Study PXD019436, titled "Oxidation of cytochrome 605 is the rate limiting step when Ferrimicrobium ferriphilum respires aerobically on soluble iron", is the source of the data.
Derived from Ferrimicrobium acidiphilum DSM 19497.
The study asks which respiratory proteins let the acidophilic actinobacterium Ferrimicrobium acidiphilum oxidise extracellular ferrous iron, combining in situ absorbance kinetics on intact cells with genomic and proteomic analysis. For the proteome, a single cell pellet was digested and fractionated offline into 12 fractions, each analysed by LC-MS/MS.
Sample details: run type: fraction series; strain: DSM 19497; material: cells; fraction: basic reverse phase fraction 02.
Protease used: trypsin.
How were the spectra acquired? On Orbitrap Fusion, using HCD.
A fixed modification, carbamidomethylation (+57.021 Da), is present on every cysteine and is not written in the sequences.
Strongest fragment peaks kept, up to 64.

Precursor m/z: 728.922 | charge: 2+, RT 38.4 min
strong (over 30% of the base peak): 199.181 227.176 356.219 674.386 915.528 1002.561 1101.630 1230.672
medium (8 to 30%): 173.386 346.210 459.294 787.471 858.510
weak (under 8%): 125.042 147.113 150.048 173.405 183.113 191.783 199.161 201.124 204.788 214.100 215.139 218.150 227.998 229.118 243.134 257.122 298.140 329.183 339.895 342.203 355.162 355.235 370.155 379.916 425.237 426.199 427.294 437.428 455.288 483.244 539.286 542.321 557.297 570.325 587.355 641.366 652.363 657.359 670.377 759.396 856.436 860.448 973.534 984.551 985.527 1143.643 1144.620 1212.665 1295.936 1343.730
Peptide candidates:
1) LLEVSGALSQLQAK	99%
PTMs: none
Calculated monoisotopic mass: 1455.8297 Da
From protein: AAA ATPase forming ring-shaped complexes (mpa, A0A0D8FXC0)
Taxon: Ferrimicrobium acidiphilum
Precursor neutral mass: 1455.829 Da
Residues the ladder does not order: none
Matched peaks: 147.11 [y1], 218.15 [y2], 346.21 [y3], 459.29 [y4], 587.36 [y5], 674.39 [y6], 787.47 [y7], 858.51 [y8], 915.53 [y9], 1002.56 [y10], 1101.63 [y11], 1230.67 [y12], 227.18 [b2], 356.22 [b3], 455.29 [b4], 542.32 [b5], 670.38 [b7], 201.12 [y2-NH3], 329.18 [y3-NH3], 570.33 [y5-NH3], 657.36 [y6-NH3], 984.55 [y10-H2O], 985.53 [y10-NH3], 1212.67 [y12-H2O], 652.36 [b7-H2O], 199.18 [a2], 427.29 [a4], 215.14 [internal-LE-CO], 229.12 [internal-EV], 243.13 [internal-LE], 342.20 [internal-LEV]